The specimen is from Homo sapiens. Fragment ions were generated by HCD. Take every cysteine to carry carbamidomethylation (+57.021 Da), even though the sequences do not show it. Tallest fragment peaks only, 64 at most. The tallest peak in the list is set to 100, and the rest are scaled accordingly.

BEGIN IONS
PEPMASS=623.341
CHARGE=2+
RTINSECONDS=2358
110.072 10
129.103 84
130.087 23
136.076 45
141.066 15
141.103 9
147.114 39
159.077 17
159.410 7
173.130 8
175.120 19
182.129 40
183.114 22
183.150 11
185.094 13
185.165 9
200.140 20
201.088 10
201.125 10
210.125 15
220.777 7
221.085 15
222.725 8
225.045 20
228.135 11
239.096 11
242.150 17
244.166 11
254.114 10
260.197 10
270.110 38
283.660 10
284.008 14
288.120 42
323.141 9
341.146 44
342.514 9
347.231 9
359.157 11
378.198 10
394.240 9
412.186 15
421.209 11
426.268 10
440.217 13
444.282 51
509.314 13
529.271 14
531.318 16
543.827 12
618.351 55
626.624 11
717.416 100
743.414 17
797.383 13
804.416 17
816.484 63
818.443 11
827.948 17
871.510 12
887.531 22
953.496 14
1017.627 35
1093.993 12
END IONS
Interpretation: ASEAAVVSSPSLK - confident
PTMs: none
Formula: C53H92N14O20
Explained intensity: 58%
Bonds covered: 11 of 12
Protein match: Pseudouridylate synthase TRUB1 (TRUB1, Q8WWH5)
Order taken from the database: A1-S2
Assigned peaks: 129.10 = y1-H2O, 130.09 = y1-NH3, 141.07 = b2-H2O, 147.11 = y1, 159.08 = b2, 173.13 = internal SL-CO, 183.11 = internal SL-H2O, 185.09 = internal SP, 201.09 = internal EA, 201.13 = internal SL, 242.15 = internal AAV, 260.20 = y2, 270.11 = b3-H2O, 288.12 = b3, 341.15 = b4-H2O, 347.23 = y3, 359.16 = b4, 412.19 = b5-H2O, 426.27 = y4-H2O, 444.28 = y4, 529.27 = b6, 531.32 = y5, 618.35 = y6, 717.42 = y7, 816.48 = y8, 887.53 = y9